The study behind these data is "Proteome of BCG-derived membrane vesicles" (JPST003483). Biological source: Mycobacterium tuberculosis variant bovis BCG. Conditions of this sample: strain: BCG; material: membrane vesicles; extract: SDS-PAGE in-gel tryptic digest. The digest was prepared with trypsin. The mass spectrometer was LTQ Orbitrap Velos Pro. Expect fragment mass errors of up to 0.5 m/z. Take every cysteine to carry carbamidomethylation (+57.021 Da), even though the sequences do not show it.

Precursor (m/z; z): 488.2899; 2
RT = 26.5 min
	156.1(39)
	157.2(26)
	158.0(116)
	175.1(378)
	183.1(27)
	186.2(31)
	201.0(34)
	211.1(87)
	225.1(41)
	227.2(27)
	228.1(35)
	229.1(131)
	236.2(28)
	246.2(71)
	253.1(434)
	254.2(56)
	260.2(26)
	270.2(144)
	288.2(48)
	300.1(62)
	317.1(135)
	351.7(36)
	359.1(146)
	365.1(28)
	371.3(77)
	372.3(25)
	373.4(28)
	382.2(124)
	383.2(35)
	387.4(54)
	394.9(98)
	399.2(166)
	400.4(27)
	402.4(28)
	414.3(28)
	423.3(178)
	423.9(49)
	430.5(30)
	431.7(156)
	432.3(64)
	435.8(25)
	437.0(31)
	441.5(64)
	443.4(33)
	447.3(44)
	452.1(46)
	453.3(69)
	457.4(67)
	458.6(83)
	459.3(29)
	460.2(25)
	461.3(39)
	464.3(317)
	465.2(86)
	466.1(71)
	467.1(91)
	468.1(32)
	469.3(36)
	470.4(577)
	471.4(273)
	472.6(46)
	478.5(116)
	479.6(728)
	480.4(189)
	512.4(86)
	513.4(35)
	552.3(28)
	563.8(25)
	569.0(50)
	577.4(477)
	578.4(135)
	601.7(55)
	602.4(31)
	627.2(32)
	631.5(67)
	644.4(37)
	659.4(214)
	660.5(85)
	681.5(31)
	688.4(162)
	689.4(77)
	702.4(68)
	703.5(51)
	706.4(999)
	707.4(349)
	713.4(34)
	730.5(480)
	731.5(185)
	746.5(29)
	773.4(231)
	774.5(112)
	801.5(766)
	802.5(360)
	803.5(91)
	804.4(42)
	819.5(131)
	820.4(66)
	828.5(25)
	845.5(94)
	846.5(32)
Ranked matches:
* LRELFAAR: 99%
Formula: C44H74N14O11 | Intensity explained: 65% | Bond coverage: 7 of 7 | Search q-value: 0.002 | Protein: Putative isocitrate lyase subunit A (aceAa, O07718) | Taxon: Mycobacterium tuberculosis | Measured neutral mass: 974.565 Da | Residues the ladder does not order: none
Fragment assignments: 158.0 is y(1)-NH3+, 175.1 is y(1)+, 228.1 is y(2)-H2O+, 229.1 is y(2)-NH3+, 246.2 is y(2)+, 253.1 is b(2)-NH3+, 270.2 is b(2)+, 300.1 is y(3)-NH3+, 317.1 is y(3)+, 371.3 is a(3)+, 382.2 is b(3)-NH3+, 383.2 is b(3)-NH3+ 13C, 399.2 is b(3)+, 400.4 is b(3)+ 13C, 431.7 is y(7)++, 464.3 is y(4)+, 465.2 is y(4)+ 13C, 479.6 is prec-H2O++, 512.4 is b(4)+, 513.4 is b(4)+ 13C, 577.4 is y(5)+, 578.4 is y(5)+ 13C, 659.4 is b(5)+, 660.5 is b(5)+ 13C, 688.4 is y(6)-H2O+, 706.4 is y(6)+, 707.4 is y(6)+ 13C, 713.4 is b(6)-NH3+, 730.5 is b(6)+, 731.5 is b(6)+ 13C, 773.4 is a(7)+, 801.5 is b(7)+, 802.5 is b(7)+ 13C, 845.5 is y(7)-NH3+, 846.5 is y(7)-NH3+ 13C